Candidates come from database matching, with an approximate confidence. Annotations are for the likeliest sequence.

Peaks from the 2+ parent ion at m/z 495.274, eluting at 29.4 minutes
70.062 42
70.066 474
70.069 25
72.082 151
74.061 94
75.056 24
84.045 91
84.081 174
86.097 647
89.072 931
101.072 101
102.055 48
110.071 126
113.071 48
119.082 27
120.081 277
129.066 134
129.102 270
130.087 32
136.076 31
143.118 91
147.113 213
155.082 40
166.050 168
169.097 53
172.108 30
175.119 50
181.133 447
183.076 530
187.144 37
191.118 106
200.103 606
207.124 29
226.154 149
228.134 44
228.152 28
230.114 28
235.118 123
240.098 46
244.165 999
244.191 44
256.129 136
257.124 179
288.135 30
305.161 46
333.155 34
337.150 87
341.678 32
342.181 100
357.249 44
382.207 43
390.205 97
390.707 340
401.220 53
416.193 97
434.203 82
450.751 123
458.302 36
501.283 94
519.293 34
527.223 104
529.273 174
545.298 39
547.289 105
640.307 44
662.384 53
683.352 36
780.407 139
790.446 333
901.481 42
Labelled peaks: 147.113 y1 +K, 244.165 y2 +P, 357.249 y3 +I, 458.302 y4 +T, 662.384 y6 +GF, 790.446 y8 +GA, 200.103 b2 +AQ, 257.124 b3 +G, 129.102 y1-H2O, 130.087 y1-NH3, 226.154 y2-H2O, 901.481 y9-NH3, 450.751 y9-H2O^2+, 183.076 b2-NH3, 240.098 b3-NH3, 172.108 a2, 129.066 internal GA, 333.155 internal GAGF, 70.066 imm P, 74.061 imm T, 84.045 imm Q-NH3, 84.081 imm K-NH3, 86.097 imm L/I, 101.072 imm Q, 120.081 imm F
Hits:
1) AQGAGFTIPK | 99%
PTMs: none
Molecular formula: C45H72N12O13
Explained intensity: 55%
Bonds covered: 7 of 9
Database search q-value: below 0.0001
Source protein: Zn-dependent hydrolase, glyoxalase II family (CCNA_01241, A0A0H3C7G9)
Protein positions: 224-233
Precursor neutral mass: 988.533 Da

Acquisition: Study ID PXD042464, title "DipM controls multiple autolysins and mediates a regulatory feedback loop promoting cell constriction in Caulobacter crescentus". Organism of origin: Caulobacter vibrioides. Sample conditions: strain: NA1000 derivative; material: cells; extract: anti-FLAG co-immunoprecipitation after formaldehyde crosslinking. The protease here was trypsin. Fragmentation by HCD; spectra measured on Q Exactive Plus.